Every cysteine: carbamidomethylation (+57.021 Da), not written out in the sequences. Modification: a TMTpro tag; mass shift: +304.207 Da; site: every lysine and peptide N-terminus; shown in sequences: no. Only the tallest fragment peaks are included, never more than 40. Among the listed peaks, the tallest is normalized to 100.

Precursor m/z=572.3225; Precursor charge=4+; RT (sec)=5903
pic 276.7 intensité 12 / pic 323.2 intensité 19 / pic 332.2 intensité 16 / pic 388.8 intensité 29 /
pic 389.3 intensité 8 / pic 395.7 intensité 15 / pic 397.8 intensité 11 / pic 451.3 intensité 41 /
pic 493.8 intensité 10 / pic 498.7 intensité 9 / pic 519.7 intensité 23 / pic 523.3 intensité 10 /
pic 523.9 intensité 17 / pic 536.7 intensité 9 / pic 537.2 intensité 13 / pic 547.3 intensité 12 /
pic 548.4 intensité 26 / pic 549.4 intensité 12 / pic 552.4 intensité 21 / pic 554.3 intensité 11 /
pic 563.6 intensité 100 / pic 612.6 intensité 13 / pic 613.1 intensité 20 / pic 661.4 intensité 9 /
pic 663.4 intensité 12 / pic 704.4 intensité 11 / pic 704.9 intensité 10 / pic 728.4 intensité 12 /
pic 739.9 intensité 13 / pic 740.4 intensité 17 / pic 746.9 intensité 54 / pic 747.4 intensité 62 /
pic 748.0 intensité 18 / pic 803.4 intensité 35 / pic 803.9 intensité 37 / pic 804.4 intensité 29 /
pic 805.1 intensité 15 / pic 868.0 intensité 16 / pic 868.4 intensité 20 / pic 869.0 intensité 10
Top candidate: DQLEAYFHALIETK [0.90]
Calculated monoisotopic mass: 2285.2553 Da
Explained intensity: 28%
Bonds covered: 6 of 13
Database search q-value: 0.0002
Protein match: Putative cytochrome P450 (KY5_6369c, A0A291QIN3)
Protein positions: 184-197
Protein's organism: Streptomyces formicae
Precursor neutral mass: 2285.261 Da
Residues whose order the peaks leave open: D1-Q2, E4-L10
Matched peaks: 451.3 y1 | 548.4 b2 | 549.4 b2 isotope | 552.4 y2 | 661.4 b3 | 663.4 y3-H2O | 747.4 b10 2+ | 803.9 b11 2+ | 868.0 b12 2+

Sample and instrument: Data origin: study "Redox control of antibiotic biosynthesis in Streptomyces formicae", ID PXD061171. The sample was sourced from Streptomyces formicae. Conditions of this sample: material: whole-cell biomass; medium: SFM agar; time: 5 days growth. Cleavage enzyme: trypsin. The mass spectrometer used was Orbitrap Eclipse, with CID as the fragmentation method. Fragments were measured at unit resolution, so match them within 0.5 m/z.